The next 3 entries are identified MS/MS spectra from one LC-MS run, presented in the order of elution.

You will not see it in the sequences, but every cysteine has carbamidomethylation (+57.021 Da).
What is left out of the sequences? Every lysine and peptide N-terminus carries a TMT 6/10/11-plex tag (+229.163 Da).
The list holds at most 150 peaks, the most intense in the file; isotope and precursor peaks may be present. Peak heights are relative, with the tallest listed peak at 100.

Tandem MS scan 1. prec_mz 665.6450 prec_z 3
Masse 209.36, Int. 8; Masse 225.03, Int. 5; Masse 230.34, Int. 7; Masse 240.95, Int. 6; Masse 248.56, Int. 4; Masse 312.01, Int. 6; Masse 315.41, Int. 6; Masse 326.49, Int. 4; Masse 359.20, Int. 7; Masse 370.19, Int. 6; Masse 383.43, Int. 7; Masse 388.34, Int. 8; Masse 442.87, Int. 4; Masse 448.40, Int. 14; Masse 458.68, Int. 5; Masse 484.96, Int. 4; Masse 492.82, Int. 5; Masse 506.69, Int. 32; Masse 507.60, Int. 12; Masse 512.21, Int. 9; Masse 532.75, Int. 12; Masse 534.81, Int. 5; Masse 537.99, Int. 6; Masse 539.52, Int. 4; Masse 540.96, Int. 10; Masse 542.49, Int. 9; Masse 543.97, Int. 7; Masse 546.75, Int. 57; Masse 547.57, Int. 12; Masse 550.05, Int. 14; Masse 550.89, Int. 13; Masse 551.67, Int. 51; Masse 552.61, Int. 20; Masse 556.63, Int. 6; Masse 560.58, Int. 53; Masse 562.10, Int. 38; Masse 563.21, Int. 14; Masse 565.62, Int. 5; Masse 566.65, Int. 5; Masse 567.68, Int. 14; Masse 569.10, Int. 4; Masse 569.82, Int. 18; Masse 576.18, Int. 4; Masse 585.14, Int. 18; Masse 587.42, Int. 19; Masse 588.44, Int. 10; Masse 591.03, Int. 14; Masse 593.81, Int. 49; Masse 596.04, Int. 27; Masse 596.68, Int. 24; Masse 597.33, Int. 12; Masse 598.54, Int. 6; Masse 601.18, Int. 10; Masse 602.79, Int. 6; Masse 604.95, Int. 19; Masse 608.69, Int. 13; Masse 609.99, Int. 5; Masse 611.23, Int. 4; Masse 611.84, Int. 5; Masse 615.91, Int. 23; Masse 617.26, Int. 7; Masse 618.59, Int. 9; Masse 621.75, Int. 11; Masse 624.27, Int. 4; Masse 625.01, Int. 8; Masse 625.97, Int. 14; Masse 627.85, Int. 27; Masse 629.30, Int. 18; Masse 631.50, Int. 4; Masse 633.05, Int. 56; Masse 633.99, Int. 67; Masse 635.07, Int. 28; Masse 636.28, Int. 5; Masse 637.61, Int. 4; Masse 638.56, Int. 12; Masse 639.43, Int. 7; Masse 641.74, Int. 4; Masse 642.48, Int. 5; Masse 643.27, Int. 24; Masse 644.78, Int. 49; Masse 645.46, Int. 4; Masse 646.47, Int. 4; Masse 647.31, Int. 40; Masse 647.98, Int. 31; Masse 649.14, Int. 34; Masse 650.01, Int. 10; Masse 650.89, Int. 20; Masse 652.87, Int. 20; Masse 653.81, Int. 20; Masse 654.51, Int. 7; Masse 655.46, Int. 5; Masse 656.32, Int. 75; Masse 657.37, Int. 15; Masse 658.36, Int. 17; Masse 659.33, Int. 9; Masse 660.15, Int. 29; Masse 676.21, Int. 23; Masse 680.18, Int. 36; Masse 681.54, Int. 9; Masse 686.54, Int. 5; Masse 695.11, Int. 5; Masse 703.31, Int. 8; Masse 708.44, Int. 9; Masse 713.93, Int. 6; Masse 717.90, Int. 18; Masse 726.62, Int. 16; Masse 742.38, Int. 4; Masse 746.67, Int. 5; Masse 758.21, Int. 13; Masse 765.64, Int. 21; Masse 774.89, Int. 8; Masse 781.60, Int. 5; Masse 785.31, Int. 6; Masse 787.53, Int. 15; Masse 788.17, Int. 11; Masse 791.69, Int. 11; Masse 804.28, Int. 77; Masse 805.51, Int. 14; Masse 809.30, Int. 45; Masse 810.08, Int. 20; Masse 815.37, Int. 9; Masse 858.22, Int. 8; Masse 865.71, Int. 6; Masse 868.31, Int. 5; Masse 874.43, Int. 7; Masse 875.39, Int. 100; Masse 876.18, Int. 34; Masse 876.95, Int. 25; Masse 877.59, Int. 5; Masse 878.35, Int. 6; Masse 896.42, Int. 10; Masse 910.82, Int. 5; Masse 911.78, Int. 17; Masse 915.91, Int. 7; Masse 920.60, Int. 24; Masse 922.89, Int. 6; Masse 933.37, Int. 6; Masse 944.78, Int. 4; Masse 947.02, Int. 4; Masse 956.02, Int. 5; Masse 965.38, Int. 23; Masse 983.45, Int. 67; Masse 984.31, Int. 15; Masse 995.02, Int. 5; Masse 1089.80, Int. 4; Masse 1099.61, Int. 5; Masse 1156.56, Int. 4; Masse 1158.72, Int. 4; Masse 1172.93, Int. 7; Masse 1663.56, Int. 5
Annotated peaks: y4 562.10; y5 676.21; y6 804.28; y7 875.39; y8^2 506.69; y9 1099.61; y10^2 593.81; y11^2 658.36; b2 388.34; b4 680.18; b5 809.30; b6 896.42; b7 983.45; b8^2 560.58; b9^2 596.68; b14^2 910.82; b2-H2O 370.19; b6-H2O 878.35; b7-H2O 965.38; b8-H2O^2 551.67; b9-H2O^2 587.42; b11-H2O^2 708.44; y4+i 563.21; b7+i 984.31
Candidate: TGYEESSHAQNNCLR - firm
Elemental formula: C78[13C]4H128N25[15N]O30S
Backbone bonds with an ion: 10 of 14

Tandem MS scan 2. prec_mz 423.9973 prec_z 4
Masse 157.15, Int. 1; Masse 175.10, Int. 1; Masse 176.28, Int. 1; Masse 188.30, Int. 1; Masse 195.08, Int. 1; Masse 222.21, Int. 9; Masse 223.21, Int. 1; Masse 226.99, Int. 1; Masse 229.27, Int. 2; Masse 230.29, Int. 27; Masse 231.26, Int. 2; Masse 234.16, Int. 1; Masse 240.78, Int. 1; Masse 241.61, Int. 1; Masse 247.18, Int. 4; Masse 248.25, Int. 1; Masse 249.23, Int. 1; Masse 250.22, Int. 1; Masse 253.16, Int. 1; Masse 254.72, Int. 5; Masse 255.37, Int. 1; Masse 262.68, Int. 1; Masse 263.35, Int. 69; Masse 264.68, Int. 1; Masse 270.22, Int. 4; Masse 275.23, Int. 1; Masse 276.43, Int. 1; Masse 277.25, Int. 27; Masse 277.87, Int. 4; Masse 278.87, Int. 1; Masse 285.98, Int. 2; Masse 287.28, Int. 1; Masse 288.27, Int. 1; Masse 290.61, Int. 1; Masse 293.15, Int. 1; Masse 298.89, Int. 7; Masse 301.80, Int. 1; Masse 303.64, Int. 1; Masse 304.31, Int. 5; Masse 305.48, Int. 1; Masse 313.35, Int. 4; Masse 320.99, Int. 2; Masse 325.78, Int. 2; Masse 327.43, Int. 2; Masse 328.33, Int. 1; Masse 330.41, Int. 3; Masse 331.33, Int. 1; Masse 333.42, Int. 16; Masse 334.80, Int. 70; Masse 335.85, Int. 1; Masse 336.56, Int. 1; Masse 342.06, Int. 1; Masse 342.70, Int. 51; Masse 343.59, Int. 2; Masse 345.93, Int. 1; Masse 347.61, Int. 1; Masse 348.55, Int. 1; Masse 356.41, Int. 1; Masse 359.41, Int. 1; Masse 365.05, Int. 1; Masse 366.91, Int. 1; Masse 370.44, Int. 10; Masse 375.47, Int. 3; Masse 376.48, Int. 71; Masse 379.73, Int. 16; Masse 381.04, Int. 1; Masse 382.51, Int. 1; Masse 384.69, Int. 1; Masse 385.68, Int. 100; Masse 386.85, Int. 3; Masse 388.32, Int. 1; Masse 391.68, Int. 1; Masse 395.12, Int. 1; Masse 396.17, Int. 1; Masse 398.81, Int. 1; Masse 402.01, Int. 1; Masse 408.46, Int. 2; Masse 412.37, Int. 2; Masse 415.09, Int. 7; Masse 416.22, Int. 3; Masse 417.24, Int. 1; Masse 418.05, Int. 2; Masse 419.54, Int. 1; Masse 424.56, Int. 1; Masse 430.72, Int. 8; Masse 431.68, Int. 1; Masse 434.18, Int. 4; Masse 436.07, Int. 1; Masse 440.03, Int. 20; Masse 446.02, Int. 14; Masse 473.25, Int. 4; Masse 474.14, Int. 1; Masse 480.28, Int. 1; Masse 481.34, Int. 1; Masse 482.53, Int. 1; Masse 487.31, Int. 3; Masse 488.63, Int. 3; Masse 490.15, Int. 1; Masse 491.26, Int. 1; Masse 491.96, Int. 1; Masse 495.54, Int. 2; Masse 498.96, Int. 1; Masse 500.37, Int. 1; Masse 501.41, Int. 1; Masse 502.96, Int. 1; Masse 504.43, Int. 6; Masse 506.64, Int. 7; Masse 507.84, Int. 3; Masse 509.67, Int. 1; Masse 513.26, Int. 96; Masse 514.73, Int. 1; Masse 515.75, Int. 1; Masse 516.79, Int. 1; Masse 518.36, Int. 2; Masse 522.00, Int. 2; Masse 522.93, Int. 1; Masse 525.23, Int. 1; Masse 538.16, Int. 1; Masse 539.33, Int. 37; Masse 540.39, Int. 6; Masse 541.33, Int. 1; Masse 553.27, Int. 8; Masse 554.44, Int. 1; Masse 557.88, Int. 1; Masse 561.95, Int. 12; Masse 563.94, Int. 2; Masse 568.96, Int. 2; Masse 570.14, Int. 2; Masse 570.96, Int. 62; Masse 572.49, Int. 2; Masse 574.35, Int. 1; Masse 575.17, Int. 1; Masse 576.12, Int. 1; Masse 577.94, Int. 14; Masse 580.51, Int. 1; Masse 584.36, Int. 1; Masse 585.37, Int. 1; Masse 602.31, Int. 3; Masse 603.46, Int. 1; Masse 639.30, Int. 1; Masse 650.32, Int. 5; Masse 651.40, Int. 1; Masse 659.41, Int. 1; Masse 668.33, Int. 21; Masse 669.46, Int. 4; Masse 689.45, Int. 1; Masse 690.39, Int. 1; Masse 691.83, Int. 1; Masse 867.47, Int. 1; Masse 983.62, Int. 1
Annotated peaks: y2 539.33; y2^2 270.22; y5^2 570.96; b2 553.27; b2^2 277.25; b5^2 577.94; b5^3 385.68; b6^3 440.03; y5-H2O^2 561.95; b3^2 or y3^2 334.80; y4^3 or b4^3 342.70; y4^2 or b4^2 513.26; y3 or b3 668.33; y2+i 540.39; b2+i 554.44
Candidate: WHDKEYK - firm
Elemental formula: C71[13C]12H124N15[15N]3O19
Backbone bonds with an ion: 3 of 6

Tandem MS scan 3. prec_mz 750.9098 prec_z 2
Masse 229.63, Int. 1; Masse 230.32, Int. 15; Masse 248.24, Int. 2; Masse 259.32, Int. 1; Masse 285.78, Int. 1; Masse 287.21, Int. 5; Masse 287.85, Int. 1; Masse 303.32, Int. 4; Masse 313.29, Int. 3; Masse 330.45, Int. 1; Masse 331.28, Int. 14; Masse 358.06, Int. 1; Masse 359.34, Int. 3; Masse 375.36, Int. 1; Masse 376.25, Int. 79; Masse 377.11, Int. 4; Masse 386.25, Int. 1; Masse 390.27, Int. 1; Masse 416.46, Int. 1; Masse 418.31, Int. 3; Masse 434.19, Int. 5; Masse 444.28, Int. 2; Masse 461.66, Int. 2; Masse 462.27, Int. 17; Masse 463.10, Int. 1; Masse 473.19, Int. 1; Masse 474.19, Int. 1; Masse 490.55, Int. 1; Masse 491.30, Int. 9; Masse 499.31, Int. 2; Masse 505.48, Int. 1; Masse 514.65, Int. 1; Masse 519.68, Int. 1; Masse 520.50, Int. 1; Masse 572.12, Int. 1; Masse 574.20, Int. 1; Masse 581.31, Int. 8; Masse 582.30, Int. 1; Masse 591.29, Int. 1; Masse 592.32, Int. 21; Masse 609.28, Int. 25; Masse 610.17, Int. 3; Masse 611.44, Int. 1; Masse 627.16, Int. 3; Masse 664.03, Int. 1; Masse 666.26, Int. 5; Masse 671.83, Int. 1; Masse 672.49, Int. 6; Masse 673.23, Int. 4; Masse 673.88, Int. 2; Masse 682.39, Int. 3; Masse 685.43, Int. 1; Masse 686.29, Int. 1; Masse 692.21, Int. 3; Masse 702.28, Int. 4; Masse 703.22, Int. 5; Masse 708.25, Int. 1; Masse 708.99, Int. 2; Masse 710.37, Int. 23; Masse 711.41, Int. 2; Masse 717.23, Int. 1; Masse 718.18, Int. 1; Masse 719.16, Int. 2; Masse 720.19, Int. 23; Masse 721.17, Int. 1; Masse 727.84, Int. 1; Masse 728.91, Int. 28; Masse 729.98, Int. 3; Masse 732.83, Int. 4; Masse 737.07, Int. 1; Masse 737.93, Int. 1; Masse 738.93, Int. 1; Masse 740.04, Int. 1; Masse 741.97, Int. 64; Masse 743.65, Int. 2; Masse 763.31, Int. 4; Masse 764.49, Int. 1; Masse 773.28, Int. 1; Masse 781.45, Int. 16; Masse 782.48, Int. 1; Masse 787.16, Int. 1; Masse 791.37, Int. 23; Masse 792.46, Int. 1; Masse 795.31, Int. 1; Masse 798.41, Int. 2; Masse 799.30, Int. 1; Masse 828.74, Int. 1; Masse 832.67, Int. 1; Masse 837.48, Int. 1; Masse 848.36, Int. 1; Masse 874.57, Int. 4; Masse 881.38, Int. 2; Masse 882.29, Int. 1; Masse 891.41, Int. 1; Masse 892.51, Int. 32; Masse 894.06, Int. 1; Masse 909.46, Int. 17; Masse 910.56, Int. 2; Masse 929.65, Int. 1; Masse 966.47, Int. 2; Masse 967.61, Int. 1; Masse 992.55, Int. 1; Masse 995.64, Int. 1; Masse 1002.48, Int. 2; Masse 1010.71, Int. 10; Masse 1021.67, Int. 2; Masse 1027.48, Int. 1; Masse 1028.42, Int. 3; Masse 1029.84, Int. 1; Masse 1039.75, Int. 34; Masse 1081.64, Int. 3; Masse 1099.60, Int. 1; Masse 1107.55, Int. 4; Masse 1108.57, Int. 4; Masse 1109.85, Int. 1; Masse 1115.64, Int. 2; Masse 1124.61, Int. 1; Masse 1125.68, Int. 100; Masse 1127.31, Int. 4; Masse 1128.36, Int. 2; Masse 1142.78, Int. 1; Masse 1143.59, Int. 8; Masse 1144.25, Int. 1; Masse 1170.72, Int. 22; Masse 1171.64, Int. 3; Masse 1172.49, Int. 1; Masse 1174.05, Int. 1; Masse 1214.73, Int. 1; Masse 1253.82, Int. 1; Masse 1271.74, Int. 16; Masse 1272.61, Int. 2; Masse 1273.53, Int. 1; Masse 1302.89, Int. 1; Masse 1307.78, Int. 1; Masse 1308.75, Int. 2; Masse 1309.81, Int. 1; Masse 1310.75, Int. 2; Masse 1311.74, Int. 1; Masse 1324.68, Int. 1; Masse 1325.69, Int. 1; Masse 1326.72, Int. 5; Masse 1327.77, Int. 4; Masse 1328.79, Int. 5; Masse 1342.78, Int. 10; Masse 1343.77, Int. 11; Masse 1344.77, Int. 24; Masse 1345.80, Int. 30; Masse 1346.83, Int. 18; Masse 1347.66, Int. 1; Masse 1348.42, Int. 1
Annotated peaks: y1 376.25; y2 491.30; y3 592.32; y5 791.37; y6 892.51; y7 1039.75; y8 1170.72; b1 331.28; b2 462.27; b3 609.28; b4 710.37; b5 781.45; b6 909.46; b7 1010.71; b8 1125.68; y1-NH3 359.34; y6-H2O 874.57; b2-H2O 444.28; b5-H2O 763.31; b8-H2O 1107.55; b8-NH3 1108.57; a1 303.32; a2 434.19; a3 581.31; a4 682.39; prec-H2O^2 741.97; y1+i 377.11; b2+i 463.10; b3+i 610.17; b4+i 711.41; b5-H2O+i 764.49; b5+i 782.48; y5+i 792.46; b6+i 910.56; y8+i 1171.64
Candidate: TMFTAQTDK - firm
Elemental formula: C60[13C]8H111N13[15N]2O20S
Backbone bonds with an ion: 8 of 8

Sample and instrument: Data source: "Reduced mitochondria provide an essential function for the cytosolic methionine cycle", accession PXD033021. The origin of the sample is Paratrimastix pyriformis. Differential centrifugation fractions (9 pellets plus cytosol); SP3 trypsin digestion; TMT10plex labelling; pooled and high-pH reversed-phase fractionated into 8 fractions; nanoLC on 50 cm EASY-Spray column, Orbitrap Fusion SPS-MS3. Experimental condition: material: cells; tmt channels: differential centrifugation subcellular fractions (LOPIT). Proteolysis: trypsin. Acquisition: CID on Orbitrap Fusion. Fragment tolerance: 0.5 m/z.